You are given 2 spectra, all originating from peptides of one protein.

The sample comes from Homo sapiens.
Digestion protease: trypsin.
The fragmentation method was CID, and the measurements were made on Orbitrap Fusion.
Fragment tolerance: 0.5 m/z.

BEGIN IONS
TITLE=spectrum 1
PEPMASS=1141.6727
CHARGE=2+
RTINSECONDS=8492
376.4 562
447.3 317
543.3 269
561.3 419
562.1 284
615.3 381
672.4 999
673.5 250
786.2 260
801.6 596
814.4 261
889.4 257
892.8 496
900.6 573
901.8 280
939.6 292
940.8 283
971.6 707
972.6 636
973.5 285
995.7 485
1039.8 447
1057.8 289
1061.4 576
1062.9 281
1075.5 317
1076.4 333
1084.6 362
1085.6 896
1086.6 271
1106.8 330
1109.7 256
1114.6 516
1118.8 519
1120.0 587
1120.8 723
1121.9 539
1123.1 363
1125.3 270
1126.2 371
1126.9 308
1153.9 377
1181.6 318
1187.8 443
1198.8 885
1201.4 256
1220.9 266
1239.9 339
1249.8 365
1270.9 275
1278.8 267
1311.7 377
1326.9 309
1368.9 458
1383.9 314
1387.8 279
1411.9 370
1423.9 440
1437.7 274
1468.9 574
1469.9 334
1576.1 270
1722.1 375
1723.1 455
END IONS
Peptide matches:
#1 [TMT6plex]-TTEPGVTGLLLAVEGPAAK[TMT6plex] [very high]
Annotated peaks: y1 = 376.4, y2 = 447.3, b3-H2O = 543.3, b3 = 561.3, y5 = 672.4, y5 M+1 = 673.5, y6 = 801.6, b6 = 814.4, y7 = 900.6, y8 = 971.6, y9 = 1084.6, b9 = 1085.6, b9 M+1 = 1086.6, b10 = 1198.8, b11 = 1311.7, y13 = 1468.9, y13 M+1 = 1469.9, y16 = 1722.1, y16 M+1 = 1723.1

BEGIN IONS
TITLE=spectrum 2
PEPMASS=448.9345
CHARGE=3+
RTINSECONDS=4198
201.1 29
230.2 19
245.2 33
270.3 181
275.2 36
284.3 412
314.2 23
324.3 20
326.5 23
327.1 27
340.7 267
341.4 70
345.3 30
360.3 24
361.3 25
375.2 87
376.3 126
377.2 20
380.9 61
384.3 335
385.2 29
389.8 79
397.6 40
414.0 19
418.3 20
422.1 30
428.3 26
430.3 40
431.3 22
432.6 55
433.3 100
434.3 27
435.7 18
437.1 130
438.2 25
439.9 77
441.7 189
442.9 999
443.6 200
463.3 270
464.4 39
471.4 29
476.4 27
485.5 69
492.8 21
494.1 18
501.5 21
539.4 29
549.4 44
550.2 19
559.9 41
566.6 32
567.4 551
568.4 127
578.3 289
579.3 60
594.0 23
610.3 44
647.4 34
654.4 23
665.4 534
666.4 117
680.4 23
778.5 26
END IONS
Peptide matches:
#1 [TMT6plex]-LSHLSDSK[TMT6plex] [very high]
Annotated peaks: b3++ = 284.3, b4++ = 340.7, b5-H2O++ = 375.2, y1 = 376.3, y1 M+1 = 377.2, b5++ = 384.3, y5++ = 389.8, b2 = 430.3, b6++ = 441.7, p-H2O+++ = 442.9, y2 = 463.3, y2 M+1 = 464.4, a3 = 539.4, b3-H2O = 549.4, b3-H2O M+1 = 550.2, b3 = 567.4, b3 M+1 = 568.4, y3 = 578.3, y3 M+1 = 579.3, y4 = 665.4, y4 M+1 = 666.4, b4 = 680.4, y5 = 778.5

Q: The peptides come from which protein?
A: Protein RRP5 homolog (PDCD11, Q14690).